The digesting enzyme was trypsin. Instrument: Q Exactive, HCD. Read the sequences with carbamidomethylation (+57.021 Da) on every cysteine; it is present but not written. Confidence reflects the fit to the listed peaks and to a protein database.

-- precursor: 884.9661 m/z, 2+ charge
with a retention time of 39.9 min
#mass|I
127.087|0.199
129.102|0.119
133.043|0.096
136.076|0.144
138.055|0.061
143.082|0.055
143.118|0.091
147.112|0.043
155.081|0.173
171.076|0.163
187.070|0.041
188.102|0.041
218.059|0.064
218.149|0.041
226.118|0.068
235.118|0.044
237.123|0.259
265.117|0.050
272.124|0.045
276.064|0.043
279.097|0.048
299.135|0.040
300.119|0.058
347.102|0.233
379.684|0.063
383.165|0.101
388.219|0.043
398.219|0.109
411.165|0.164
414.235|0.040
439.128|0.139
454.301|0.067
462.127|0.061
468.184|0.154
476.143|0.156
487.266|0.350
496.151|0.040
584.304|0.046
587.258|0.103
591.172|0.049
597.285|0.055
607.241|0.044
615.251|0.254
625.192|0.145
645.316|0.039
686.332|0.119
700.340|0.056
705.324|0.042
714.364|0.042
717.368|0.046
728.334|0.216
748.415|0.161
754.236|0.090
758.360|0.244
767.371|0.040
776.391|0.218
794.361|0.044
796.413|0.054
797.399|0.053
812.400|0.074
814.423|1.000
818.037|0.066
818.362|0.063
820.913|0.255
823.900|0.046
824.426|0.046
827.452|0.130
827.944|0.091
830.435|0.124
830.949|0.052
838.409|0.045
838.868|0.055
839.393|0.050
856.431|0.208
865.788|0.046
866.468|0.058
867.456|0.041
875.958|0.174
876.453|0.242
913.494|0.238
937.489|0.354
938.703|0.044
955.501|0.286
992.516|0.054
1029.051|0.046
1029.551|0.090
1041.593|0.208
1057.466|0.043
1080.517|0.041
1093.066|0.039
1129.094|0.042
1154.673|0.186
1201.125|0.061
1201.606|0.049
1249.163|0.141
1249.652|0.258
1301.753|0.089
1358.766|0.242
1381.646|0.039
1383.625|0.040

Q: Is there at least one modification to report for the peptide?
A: None to report.

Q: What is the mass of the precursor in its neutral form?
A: By the relation M = (m/z − 1.00728) × 2, M is 1767.918 Da.

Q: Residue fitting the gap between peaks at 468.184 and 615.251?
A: The step is 147.067; phenylalanine (F) has residue mass 147.068 and matches it.

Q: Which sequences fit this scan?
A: DSAHGFLKVPPRMDAK - very high

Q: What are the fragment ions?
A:
147.112 → y1
218.149 → y2
717.368 → y6
814.423 → y7
913.494 → y8
1041.593 → y9
1154.673 → y10
1301.753 → y11
1358.766 → y12
748.415 → y13^2
827.452 → y15^2
411.165 → b4
468.184 → b5
615.251 → b6
728.334 → b7
856.431 → b8
955.501 → b9
776.391 → b14^2
129.102 → y1-18
700.340 → y6-17
796.413 → y7-18
797.399 → y7-17
838.409 → b8-18
839.393 → b8-17
937.489 → b9-18
383.165 → a4
587.258 → a6
875.958 → prec-18^2
876.453 → prec-17^2
187.070 → int(DA)
597.285 → int(PPRMD)

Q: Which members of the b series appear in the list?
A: b4, b5, b6, b7, b8, b9 and b14.

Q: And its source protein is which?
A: Serotransferrin (TF, P02787), residues 316 to 331.

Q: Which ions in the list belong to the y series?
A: y1, y2, y6, y7, y8, y9, y10, y11, y12, y13 and y15.

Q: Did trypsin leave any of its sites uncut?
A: 2 left uncut: after K8 and R12.